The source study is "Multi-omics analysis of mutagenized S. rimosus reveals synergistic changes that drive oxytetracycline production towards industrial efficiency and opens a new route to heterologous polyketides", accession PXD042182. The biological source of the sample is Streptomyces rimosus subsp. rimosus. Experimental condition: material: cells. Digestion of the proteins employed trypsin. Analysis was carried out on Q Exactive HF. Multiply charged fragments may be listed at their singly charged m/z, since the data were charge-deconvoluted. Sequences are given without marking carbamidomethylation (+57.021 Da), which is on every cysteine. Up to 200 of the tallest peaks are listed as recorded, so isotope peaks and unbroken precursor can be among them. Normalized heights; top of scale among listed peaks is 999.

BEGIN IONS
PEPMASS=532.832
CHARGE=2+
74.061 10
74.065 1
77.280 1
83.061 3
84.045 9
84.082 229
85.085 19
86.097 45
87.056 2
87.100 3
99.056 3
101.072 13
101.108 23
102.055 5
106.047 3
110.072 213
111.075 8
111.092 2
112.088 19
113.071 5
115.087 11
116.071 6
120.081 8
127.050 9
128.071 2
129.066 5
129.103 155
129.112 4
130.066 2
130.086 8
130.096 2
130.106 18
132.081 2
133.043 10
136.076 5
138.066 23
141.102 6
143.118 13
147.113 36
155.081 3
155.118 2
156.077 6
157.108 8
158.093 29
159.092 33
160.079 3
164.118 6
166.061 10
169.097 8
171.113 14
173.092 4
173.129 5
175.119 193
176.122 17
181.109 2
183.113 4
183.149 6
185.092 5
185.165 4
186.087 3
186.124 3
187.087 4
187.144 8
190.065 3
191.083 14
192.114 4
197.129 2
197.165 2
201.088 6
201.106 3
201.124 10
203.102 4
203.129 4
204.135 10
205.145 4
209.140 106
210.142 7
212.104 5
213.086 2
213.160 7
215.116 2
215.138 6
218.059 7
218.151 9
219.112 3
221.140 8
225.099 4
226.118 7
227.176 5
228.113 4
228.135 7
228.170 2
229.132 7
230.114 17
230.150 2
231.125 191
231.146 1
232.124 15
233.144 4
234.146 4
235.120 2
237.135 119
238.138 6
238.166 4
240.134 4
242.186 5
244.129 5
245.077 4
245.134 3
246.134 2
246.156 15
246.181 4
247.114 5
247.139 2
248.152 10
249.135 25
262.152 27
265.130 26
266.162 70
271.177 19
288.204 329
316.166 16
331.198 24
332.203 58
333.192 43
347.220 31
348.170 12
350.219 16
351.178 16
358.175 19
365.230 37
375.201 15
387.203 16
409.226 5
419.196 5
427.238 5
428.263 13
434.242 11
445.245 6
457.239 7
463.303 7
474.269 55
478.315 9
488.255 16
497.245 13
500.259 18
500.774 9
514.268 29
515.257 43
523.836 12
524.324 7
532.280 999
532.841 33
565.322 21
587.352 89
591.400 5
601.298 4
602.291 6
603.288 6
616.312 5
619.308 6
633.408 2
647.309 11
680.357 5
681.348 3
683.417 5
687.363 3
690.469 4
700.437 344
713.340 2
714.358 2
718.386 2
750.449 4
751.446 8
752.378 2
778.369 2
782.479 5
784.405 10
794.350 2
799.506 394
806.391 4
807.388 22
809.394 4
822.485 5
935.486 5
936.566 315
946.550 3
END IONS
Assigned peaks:
ion	m/z
E-H2O immonium	84.045
K-NH3 immonium	84.082
K-NH3 immonium isotope	85.085
L/I immonium	86.097
L/I immonium isotope	87.100
a1	101.108
E immonium	102.055
H immonium	110.072
H immonium isotope	111.075
R-NH3 immonium	112.088
R immonium	129.112
VA-CO internal	143.118
y1-H2O	157.108
y1-NH3	158.093
VA internal	171.113
AE-CO internal	173.092
y1	175.119
y1 isotope	176.122
VL-CO internal	185.165
AE internal	201.088
HV-CO internal	209.140
HV-CO internal isotope	210.142
VL internal	213.160
LL internal	227.176
b4-NH3++	231.146
HV internal	237.135
HV internal isotope	238.138
a2	238.166
b2-H2O	248.152
b2-NH3	249.135
b2	266.162
b3-H2O	347.220
HVL internal	350.219
y3-NH3	358.175
b3	365.230
y3	375.201
y4-NH3	457.239
HVLL internal	463.303
y4	474.269
b4	478.315
precursor-NH3++	524.324
y5	587.352
b5	591.400
y6-NH3	683.417
b6	690.469
y6	700.437
y7-NH3	782.479
y7	799.506
y8	936.566
Candidate sequences:
1) KHVLLVAER - 99%
Cleavages seen: 7 of 8; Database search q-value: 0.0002; Source protein: Large ribosomal subunit protein uL4 (rplD, A0ABY3Z4Y5); Measured neutral mass: 1063.649 Da